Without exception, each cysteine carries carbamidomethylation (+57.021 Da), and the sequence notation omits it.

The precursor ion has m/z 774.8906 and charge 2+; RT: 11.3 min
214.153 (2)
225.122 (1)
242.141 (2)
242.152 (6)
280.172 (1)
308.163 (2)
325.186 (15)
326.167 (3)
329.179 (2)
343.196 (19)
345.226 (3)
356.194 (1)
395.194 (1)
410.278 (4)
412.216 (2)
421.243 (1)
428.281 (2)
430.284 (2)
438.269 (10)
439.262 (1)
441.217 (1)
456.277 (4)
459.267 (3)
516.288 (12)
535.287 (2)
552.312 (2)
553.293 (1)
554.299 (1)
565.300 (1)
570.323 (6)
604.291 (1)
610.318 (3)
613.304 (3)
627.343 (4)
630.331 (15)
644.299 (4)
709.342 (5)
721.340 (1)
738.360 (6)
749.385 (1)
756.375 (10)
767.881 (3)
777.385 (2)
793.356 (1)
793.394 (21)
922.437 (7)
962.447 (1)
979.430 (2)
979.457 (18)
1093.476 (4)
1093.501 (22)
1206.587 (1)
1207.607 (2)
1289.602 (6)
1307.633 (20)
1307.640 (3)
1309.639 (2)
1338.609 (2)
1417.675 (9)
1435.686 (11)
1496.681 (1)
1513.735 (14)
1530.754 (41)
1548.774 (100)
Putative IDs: {"LQTINGEYNGNVAR": "very strong"}
Monoisotopic mass: 1547.7692 Da
Mass error: -1.7 ppm
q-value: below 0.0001
Protein: Vacuolar basic amino acid transporter VSB1 (VSB1, P53273)
Residues: 637-650
Organism: Saccharomyces cerevisiae
Measured neutral mass: 1547.767 Da
Residues the ladder does not order: V12-R14
Assignments:
a2: 214.153
b2-NH3: 225.122
b2: 242.152
b3-H2O: 325.186
b3-NH3: 326.167
int TIN: 329.179
b3: 343.196
y3: 345.226
b4-H2O: 438.269
b4: 456.277
y4: 459.267
y5: 516.288
b5-H2O: 552.312
b5-NH3: 553.293
b5: 570.323
b6-NH3: 610.318
y6-NH3: 613.304
b6: 627.343
y6: 630.331
y13-H2O++: 709.342
y7: 793.394
y8: 922.437
y9: 979.457
y10: 1093.501
y11: 1206.587
y12: 1307.633
y13-H2O: 1417.675
y13: 1435.686
parent: 1548.774

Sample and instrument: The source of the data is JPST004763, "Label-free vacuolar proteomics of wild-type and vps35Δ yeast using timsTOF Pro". Source species: Saccharomyces cerevisiae. The sample: strain: BY4741; material: isolated vacuoles; genotype: vps35 deletion; time: stationary phase. Protein cleavage by trypsin. Which instrument? timsTOF Pro.